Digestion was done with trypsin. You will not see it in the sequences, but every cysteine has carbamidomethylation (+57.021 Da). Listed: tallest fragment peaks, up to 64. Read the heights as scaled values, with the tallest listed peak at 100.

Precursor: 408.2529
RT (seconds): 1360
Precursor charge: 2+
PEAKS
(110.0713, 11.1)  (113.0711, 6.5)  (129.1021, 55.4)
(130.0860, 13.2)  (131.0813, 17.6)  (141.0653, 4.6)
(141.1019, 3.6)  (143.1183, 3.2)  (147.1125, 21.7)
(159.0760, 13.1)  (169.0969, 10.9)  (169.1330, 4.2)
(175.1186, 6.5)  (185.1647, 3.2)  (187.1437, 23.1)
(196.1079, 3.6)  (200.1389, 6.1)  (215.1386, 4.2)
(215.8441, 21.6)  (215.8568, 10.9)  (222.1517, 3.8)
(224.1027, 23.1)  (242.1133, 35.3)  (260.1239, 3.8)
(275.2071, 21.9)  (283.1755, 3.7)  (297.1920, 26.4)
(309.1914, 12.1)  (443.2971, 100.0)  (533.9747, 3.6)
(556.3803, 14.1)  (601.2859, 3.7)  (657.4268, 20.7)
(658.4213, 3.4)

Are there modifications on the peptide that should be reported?
None to report.

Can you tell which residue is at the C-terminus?
The residue is lysine (K).

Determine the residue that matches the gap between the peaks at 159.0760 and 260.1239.
Peak-to-peak difference 101.0479; matches threonine (T), residue mass 101.0477.

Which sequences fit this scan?
GTTIPAKK - 0.98

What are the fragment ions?
129.1021 y1-H2O, 130.0860 y1-NH3, 131.0813 a2, 141.0653 b2-H2O, 141.1019 int. PA-CO, 147.1125 y1, 159.0760 b2, 169.0969 int. PA, 187.1437 int. TI-CO, 200.1389 int. AK, 215.1386 int. TI, 222.1517 y4^2+, 242.1133 b3-H2O, 260.1239 b3, 275.2071 y2, 297.1920 int. PAK, 443.2971 y4, 556.3803 y5, 657.4268 y6

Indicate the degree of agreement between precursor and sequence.
Calculation gives m/z 408.2529, hence an error of 0.0 ppm.

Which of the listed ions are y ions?
y1, y2, y4, y5 and y6.

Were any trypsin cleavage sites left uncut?
1 (after K7).